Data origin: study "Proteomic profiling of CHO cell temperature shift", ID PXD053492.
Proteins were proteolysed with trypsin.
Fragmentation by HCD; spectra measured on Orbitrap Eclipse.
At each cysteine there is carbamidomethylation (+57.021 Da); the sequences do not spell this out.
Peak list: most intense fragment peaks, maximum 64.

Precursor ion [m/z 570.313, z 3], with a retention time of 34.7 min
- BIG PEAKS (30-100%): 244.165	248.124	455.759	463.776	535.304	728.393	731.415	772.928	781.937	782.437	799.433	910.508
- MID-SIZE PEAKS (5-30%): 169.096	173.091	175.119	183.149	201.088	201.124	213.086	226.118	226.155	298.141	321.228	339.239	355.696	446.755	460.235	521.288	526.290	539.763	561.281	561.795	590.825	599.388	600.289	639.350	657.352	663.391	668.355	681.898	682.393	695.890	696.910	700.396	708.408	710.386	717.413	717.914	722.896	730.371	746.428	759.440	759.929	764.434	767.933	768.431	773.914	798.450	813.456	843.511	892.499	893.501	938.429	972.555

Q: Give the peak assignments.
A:
- internal AP, 169.10
- internal AT, 173.09
- internal LS, 201.12
- internal PQ, 226.12
- b(2), 226.16
- y(2), 248.12
- b(3)-H2O, 321.23
- b(3), 339.24
- b(8)-H2O(2+), 355.70
- y(8)-H2O(2+), 446.76
- y(8)(2+), 455.76
- y(11)-NH3(2+), 561.80
- b(12)(2+), 590.83
- b(13)(2+), 639.35
- b(7), 657.35
- internal PQRPIA, 663.39
- b(14)(2+), 695.89
- a(8), 700.40
- b(8)-H2O, 710.39
- b(15)-NH3(2+), 722.90
- b(8), 728.39
- b(15)(2+), 731.42
- b(16)-H2O(2+), 772.93
- b(16)(2+), 781.94
- b(16)(2+) iso1, 782.44
- b(9), 799.43
- y(7), 813.46
- y(8)-H2O, 892.50
- y(8)-H2O iso1, 893.50
- y(8), 910.51

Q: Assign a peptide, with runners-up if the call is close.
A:
  KPLSSGSAAPQRPIATQ (99%)

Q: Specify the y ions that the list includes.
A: y2, y7 and y8.

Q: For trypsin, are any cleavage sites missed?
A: Missed sites: 0.

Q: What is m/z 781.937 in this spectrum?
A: The peak at m/z 781.937 is b(16)(2+): the first 16 residues (KPLSSGSAAPQRPIAT), charge 2+.

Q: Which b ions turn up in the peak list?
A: b2, b3, b7, b8, b9, b12, b13, b14, b15 and b16.